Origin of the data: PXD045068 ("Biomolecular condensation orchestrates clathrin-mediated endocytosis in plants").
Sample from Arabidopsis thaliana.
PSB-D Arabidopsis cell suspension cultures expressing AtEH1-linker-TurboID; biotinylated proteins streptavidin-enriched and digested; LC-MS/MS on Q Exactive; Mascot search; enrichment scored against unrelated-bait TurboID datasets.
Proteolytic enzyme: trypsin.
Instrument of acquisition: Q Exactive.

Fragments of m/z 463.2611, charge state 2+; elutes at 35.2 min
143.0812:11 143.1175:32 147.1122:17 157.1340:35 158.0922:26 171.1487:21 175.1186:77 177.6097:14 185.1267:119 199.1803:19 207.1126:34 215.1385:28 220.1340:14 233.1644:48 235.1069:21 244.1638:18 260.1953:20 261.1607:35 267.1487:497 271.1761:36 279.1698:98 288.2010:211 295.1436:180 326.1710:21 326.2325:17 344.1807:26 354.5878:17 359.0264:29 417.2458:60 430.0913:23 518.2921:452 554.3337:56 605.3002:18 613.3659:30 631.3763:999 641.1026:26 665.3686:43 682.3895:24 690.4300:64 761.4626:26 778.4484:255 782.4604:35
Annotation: 175.1186 = y1, 288.2010 = y2, 417.2458 = y3, 518.2921 = y4, 631.3763 = y5, 778.4484 = y6, 295.1436 = b2, 158.0922 = y1-17, 271.1761 = y2-17, 613.3659 = y5-18, 267.1487 = a2, 215.1385 = internal IT, 233.1644 = internal FI-28, 261.1607 = internal FI, 326.1710 = internal ITE-18, 344.1807 = internal ITE
Potential peptides: {"FFITELR": "near certain, 99%"}
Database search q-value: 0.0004; From protein: FDM5 (AXX17_At1g75690, A0A178WF73); Residues: 483-489; Order not shown by the fragments: none